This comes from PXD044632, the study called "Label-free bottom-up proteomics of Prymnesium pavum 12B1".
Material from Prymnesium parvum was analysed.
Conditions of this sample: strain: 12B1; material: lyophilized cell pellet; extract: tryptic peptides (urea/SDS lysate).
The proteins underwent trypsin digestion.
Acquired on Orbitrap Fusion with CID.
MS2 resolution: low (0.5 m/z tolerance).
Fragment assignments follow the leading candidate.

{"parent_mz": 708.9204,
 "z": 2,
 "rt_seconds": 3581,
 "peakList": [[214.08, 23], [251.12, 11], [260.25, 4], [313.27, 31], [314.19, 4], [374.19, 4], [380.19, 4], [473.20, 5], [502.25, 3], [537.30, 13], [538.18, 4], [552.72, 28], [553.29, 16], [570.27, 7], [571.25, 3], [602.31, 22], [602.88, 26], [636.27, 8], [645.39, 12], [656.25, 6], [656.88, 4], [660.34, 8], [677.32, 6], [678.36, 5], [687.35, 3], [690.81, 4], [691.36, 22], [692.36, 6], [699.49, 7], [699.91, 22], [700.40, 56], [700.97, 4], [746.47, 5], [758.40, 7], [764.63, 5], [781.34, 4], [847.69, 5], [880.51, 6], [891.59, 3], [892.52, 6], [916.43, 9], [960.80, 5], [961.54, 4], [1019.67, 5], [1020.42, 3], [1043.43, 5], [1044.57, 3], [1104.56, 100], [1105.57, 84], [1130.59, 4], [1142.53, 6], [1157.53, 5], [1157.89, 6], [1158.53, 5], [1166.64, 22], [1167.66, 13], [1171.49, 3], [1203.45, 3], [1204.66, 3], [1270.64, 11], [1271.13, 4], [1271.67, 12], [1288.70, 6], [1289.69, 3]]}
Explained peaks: 260.25 = y2+ +IK | 473.20 = y4+ +NV | 645.39 = y6+ +TA | 746.47 = y7+ +T | 537.30 = y10++ +LLT | 1130.59 = y11+ +G | 1288.70 = y13+ +GT | 570.27 = b6+ | 1157.53 = b12+ | 1270.64 = b13+ +I | 1271.67 = y13-NH3+ | 553.29 = b6-NH3+ | 916.43 = a10+ | 699.91 = precursor-H2O++ | 571.25 = b6+ 13C | 1289.69 = y13+ 13C
Likeliest peptide: KGTGLLTTTANVIK (0.98)
PTMs: none; Molecular formula: C62H113N17O20; Monoisotopic mass: 1415.8348 Da; Error: -6.0 ppm; Backbone bonds with an ion: 9 of 13; From protein: Mitochondrial carrier protein (AB1Y20_022212, A0AB34JGF3); Protein positions: 116-129; Protein's organism: Prymnesium parvum; Measured neutral mass: 1415.826 Da